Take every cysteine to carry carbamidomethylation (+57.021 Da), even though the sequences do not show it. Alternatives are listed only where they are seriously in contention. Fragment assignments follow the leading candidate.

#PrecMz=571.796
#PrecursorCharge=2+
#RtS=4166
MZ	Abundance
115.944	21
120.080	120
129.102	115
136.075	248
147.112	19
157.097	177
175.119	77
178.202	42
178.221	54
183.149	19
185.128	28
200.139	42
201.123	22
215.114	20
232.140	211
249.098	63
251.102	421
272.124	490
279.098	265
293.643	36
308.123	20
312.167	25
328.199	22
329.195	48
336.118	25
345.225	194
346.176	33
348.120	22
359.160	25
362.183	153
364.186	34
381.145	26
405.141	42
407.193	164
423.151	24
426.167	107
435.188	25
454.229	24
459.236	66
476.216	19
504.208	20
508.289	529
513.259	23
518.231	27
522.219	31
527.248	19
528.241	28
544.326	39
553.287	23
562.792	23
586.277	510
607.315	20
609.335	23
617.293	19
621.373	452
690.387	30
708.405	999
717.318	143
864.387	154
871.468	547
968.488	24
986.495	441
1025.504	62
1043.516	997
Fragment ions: [(175.119, "y1"), (232.140, "y2"), (345.225, "y3"), (508.289, "y4"), (621.373, "y5"), (708.405, "y6"), (871.468, "y7"), (986.495, "y8"), (1043.516, "y9"), (157.097, "b2"), (272.124, "b3"), (435.188, "b4"), (522.219, "b5"), (215.114, "y2-NH3"), (328.199, "y3-NH3"), (690.387, "y6-H2O"), (1025.504, "y9-H2O"), (513.259, "y9-H2O²⁺"), (504.208, "b5-H2O"), (617.293, "b6-H2O"), (129.102, "a2"), (407.193, "a4"), (562.792, "parent-H2O²⁺"), (201.123, "internal-SL"), (251.102, "internal-YS"), (279.098, "internal-DY"), (336.118, "internal-GDY"), (346.176, "internal-YSL-H2O"), (364.186, "internal-YSL"), (423.151, "internal-GDYS"), (527.248, "internal-YSLY"), (136.075, "immonium Y")]
First choice: VGDYSLYIGR
Chance of being right: 99%
Molecular formula: C52H79N13O16; Calculated monoisotopic mass: 1141.5768 Da; Bonds covered: 9 of 9; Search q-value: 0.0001; Protein's organism: Macaca mulatta; Stretches of unproven order: none

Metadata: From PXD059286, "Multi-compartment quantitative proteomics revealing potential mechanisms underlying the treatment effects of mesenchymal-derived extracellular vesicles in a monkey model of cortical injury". In terms of species, the sample is from Macaca mulatta. Sample details: material: depleted plasma; health: cortical injury of primary motor cortex; time: 14 days after injury (before second infusion). For digestion, trypsin was used. Acquisition details: instrument Orbitrap Fusion Lumos, fragmentation HCD.